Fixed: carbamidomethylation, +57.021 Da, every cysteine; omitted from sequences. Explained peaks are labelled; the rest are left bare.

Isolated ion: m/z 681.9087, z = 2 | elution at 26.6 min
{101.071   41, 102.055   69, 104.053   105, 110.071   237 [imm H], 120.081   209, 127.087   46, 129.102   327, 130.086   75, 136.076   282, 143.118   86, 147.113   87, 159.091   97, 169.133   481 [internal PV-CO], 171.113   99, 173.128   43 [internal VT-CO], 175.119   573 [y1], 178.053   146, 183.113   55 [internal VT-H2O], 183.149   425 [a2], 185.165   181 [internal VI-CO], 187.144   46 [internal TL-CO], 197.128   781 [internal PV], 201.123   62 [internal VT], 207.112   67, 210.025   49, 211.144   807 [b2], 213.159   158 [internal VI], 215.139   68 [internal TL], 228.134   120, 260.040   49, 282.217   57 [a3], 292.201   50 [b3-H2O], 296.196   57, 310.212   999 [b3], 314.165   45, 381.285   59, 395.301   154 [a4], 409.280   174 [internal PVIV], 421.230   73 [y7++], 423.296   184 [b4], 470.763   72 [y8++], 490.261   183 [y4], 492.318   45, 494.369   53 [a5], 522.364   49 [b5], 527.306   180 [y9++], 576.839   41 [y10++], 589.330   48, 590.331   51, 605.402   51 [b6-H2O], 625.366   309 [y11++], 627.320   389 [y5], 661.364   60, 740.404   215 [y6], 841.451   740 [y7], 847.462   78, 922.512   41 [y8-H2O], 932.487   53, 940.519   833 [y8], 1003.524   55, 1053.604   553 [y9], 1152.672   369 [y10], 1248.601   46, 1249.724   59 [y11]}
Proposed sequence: LPVIVTLHSLDR
Estimated probability: 0.99
Lower-ranked matches: none in contention
Mods: none; Chemical formula: C62H107N17O17; Monoisotopic mass: 1361.8031 Da; Mass error: -0.2 ppm; Matched intensity: 79%; Cleavages seen: 9 of 11; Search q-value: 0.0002; From protein: ATP-dependent Clp protease ATP-binding subunit ClpX (clpX, A3DJ11); Protein positions: 303-314; Organism: Acetivibrio thermocellus; Measured neutral mass: 1361.803 Da

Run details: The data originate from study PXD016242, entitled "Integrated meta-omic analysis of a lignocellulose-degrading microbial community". Experimental condition: organism: SEM1b microbial consortium (Ruminiclostridium thermocellum, Coprothermobacter proteolyticus, Methanothermobacter thermautotrophicus and others); material: cells from culture; medium: spruce cellulose medium; time: 13 h. Protein cleavage by trypsin. The instrument in this experiment was Q Exactive; ions were fragmented by HCD.